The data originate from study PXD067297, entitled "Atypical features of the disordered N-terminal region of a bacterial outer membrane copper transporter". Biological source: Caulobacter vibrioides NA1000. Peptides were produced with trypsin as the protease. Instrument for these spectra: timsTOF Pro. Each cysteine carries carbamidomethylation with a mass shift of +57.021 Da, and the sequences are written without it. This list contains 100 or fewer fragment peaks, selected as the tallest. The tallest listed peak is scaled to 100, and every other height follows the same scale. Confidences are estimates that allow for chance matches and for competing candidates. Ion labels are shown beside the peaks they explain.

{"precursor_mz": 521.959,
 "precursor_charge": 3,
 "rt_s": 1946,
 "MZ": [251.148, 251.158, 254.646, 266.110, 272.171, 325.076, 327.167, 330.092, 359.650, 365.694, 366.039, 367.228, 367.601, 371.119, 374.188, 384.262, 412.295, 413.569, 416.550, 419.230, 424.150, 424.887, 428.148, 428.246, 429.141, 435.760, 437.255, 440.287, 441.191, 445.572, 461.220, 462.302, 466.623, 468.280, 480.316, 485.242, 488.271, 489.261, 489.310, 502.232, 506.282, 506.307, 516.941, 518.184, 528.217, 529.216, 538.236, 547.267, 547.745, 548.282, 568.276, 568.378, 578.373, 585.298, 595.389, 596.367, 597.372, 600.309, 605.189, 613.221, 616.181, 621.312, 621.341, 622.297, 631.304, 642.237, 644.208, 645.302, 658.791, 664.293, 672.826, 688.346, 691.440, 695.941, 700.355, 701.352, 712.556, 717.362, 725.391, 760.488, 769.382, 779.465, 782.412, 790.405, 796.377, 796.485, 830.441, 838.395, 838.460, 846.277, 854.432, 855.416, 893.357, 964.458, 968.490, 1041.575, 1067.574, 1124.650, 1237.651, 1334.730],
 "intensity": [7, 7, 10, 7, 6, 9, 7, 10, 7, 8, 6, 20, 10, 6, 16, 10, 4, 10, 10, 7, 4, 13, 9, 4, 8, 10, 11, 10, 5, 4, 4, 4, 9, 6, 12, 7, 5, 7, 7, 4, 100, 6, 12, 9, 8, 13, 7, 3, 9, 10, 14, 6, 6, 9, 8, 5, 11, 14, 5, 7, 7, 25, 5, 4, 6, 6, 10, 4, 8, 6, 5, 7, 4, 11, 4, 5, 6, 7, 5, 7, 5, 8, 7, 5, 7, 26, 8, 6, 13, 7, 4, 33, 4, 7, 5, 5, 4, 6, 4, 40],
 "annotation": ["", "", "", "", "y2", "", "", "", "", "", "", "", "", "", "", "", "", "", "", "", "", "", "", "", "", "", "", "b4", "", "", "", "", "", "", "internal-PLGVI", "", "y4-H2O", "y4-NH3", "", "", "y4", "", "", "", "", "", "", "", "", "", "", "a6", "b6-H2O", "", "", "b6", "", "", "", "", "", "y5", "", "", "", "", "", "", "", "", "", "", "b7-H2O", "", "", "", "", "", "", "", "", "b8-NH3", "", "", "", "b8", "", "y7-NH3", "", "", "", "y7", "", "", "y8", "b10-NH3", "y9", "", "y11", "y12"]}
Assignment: KTPLGVISFDPHPR - secure
Modifications: none | Theoretical neutral mass: 1562.8569 Da | Explained intensity: 34% | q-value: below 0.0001